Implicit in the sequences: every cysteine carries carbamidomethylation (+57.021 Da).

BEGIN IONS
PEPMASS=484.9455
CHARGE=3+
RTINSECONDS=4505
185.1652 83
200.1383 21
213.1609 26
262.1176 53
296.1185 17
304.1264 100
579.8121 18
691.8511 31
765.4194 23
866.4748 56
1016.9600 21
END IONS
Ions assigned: 185.1652 is a2, 866.4748 is y7, 262.1176 is internal-FN, 213.1609 is b2, 765.4194 is y6, 200.1383 is y3-NH3^2+
Shortlist: {"VLFNITFDSIKR": "90%"}
Elemental formula: C68H109N17O18
Mass error: +0.7 ppm
Bonds covered: 3 of 11
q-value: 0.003
Precursor neutral mass: 1451.815 Da

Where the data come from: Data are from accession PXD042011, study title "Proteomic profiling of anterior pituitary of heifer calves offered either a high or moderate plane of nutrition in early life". The analysed material came from Bos taurus. Conditions of this sample: material: anterior pituitary; time: 21 weeks of age. Proteins were subjected to digestion with trypsin. MS instrument: Q Exactive HF | fragmentation: HCD.